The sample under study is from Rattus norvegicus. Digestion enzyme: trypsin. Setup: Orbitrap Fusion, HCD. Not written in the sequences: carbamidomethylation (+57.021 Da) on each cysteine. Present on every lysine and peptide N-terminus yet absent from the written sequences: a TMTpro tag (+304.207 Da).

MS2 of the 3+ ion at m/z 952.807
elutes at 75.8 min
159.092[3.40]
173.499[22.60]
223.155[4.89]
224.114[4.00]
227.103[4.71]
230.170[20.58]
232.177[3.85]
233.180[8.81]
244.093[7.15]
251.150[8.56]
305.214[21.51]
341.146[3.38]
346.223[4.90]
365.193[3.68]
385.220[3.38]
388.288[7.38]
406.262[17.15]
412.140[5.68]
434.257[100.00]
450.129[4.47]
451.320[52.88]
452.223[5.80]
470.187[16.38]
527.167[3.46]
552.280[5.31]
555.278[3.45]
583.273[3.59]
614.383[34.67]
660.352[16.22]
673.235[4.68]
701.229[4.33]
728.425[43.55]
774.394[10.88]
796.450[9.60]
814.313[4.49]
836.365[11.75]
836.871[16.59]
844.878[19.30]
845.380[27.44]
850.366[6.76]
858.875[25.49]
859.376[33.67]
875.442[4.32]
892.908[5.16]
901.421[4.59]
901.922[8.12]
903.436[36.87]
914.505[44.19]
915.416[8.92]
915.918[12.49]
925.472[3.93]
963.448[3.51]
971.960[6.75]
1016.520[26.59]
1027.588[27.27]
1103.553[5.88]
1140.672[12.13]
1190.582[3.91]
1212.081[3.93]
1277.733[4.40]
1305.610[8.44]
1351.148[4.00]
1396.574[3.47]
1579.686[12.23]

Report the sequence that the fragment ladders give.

The precursor ion (m/z 952.807, charge 3+) has a neutral mass of 2855.399 Da.

In the y series, reading runs from the C-terminus and begins at water plus a proton (19.018):
y1 451.320: +432.302 = K(+304.21)
y2 614.383: +163.063 = Y
y3 728.425: +114.042 = N
y4 914.505: +186.080 = W
y5 1027.588: +113.083 = L/I
y6 1140.672: +113.084 = L/I
y7 1277.733: +137.061 = H
MH+ minus the last y ion: 1578.67 = unidentified residues

b series, read from the N-terminus, starting from a proton (1.007):
b1 434.257: +433.250 = E with the terminal +304.21
b3 660.352: +226.095 = possibly E + P (order not shown)
b4 774.394: +114.042 = N
b5 903.436: +129.042 = E
b6 1016.520: +113.084 = L/I
b7 1103.553: +87.033 = S
b8 1190.582: +87.029 = S
b9 1305.610: +115.028 = D
b11 1579.686: +274.076 = possibly C(+57.02) + N (order not shown)

These singly charged ions give only part of the sequence: E<gap 226.095>NELSSD<gap 274.076>HLLWNYK. Read L as L or I.

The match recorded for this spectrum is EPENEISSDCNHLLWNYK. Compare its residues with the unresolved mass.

226.095: PE, 226.095 by calculation
274.076: C(cam)N, 274.074 by calculation
The whole peptide comes to 2855.405 Da, against 2855.399 measured.

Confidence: 99%
Fragment ions: 434.257 is b1; 451.320 is y1; 914.505 is y4; 728.425 is y3; 903.436 is b5; 614.383 is y2; 859.376 is b12^2 13C; 1027.588 is y5; 1016.520 is b6; 858.875 is b12^2; 305.214 is cleaved tag; 406.262 is a1; 470.187 is internal-PENE; 660.352 is b3; 915.918 is b13^2 13C; 1579.686 is b11; 1140.672 is y6; 774.394 is b4; 915.416 is b13^2; 251.150 is internal-HL; 1305.610 is b9; 244.093 is internal-EN; 850.366 is b12-NH3^2; 971.960 is b14^2; 1103.553 is b7; 412.140 is internal-CNH; 223.155 is internal-HL-CO; 227.103 is internal-PE; 450.129 is internal-SSDC; 1277.733 is y7; 875.442 is a5; 1212.081 is y17^2; 1190.582 is b8; 365.193 is internal-NHL; 583.273 is internal-PENEI; 963.448 is b14-NH3^2; 527.167 is internal-DCNH; 159.092 is imm. W; 341.146 is internal-PEN